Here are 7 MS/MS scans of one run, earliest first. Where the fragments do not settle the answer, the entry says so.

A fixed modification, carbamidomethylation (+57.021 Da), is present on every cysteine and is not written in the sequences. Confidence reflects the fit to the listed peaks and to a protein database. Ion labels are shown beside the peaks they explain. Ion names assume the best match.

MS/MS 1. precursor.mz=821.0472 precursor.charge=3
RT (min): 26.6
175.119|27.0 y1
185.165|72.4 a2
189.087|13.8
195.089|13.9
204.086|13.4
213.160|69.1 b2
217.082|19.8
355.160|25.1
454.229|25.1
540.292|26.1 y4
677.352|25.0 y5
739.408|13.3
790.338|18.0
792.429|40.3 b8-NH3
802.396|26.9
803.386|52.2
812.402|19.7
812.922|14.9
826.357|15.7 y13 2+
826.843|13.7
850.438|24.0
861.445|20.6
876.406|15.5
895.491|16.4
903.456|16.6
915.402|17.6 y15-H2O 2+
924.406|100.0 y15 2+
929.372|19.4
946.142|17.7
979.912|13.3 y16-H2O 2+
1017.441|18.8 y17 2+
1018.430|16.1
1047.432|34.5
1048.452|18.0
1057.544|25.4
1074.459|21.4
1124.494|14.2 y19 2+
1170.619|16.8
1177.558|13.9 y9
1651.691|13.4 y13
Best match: VLVN[Deamidated]GEPVDDDEEEELHHLDR at M+1
ID confidence: 55%
Close rivals: VLVNGEPVDDDEEEELHHLDR at M+2 (confidence 35%)

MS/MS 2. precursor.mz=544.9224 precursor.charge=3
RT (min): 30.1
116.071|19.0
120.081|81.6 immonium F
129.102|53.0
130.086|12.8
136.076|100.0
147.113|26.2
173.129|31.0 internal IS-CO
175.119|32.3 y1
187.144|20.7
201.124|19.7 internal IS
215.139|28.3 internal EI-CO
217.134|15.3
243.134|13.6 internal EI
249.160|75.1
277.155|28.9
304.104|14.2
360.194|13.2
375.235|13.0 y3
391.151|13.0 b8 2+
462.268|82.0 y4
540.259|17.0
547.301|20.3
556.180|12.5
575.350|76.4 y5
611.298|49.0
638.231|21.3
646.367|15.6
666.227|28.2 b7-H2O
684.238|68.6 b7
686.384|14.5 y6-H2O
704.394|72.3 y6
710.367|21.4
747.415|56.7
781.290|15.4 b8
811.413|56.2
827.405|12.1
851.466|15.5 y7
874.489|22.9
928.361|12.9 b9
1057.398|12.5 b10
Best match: AGHDMGDPFEISTVR at M+1
ID confidence: 99%
Close rivals: n/a

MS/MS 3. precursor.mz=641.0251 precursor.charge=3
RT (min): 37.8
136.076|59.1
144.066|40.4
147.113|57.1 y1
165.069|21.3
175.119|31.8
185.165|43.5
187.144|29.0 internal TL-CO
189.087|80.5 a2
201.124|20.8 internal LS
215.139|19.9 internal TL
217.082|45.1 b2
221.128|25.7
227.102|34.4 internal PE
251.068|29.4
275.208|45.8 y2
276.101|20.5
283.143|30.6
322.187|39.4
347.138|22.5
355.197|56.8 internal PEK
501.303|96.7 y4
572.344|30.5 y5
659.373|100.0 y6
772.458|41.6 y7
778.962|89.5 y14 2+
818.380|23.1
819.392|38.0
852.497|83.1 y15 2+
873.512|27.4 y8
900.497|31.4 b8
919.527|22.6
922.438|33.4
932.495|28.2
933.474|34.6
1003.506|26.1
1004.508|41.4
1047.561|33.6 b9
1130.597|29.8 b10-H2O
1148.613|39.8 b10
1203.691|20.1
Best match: DTFGIRPLFTLSAPEKK at M+1
ID confidence: 99%
Close rivals: n/a

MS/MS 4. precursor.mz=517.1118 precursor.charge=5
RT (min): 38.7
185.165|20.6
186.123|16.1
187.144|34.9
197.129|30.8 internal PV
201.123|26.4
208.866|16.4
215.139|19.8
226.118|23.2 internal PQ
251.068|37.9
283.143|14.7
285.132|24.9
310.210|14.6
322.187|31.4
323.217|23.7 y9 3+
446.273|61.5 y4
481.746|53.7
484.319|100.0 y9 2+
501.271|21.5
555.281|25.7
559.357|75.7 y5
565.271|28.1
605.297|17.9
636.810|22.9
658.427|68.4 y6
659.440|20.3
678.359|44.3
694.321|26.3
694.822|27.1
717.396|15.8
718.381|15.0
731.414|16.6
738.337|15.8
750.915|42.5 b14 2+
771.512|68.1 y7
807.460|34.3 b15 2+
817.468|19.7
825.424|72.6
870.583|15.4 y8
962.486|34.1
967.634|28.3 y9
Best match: NELHGLLEKPQLAGIPVLVLGNKK at M+1
ID confidence: 90%
Close rivals: n/a

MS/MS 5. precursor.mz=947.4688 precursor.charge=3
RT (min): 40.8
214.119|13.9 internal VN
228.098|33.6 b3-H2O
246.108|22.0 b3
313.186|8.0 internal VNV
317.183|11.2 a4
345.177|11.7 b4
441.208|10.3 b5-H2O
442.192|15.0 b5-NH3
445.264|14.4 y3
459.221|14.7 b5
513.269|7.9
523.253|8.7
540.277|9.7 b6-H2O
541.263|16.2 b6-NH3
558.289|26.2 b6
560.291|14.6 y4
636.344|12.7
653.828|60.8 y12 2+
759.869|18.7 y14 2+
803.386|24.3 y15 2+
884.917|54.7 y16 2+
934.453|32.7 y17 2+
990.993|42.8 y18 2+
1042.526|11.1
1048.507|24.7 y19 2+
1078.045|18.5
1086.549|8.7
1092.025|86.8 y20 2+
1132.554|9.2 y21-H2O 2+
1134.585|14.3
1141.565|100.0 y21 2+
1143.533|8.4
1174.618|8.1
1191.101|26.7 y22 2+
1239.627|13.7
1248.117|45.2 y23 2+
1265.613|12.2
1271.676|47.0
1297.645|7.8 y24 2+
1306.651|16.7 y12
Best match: SSAVNVVSDLVYSPDGAYLAVGDDNRR at M+1
ID confidence: 99%
Close rivals: n/a

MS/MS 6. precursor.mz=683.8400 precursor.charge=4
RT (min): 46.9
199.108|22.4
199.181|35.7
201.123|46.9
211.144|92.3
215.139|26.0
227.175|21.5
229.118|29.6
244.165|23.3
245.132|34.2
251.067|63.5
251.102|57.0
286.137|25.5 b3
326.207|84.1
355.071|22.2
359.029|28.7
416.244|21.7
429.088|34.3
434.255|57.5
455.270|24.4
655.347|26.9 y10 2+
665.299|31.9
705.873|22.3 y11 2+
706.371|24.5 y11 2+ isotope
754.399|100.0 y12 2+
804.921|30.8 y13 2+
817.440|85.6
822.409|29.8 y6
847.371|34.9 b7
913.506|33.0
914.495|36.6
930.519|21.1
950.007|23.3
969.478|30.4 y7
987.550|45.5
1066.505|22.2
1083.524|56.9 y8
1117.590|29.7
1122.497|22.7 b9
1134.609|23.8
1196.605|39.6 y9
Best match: DAVYHFNFQTPTLLNFFNREEK at M+2
ID confidence: 90%
Close rivals: n/a

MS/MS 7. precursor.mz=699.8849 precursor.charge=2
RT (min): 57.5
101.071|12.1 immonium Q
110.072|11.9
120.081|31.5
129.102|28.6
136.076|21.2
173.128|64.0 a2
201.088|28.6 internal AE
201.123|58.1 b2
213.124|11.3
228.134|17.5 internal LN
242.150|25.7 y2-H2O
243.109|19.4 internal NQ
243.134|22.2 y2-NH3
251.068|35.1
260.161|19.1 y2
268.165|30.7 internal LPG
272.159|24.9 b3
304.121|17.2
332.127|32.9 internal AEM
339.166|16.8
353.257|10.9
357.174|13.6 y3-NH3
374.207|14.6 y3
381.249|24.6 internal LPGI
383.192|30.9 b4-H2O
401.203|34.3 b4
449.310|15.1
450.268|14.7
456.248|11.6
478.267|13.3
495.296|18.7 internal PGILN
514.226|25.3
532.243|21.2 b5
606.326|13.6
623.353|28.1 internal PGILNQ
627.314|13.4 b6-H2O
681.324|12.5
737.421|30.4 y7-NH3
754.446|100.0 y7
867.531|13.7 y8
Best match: SIAEMLPGILNQL
ID confidence: 99%
Close rivals: n/a

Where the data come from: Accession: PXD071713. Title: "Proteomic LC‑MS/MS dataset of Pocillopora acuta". Sample species: Pocillopora acuta. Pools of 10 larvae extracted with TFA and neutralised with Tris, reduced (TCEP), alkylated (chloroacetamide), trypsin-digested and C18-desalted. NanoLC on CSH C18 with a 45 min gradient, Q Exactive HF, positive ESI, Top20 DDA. Conditions of this sample: material: whole larvae (pool of 10); time: planula larva. Proteins were proteolysed with trypsin. Mass spectrometer: Q Exactive HF. Fragmentation method: HCD.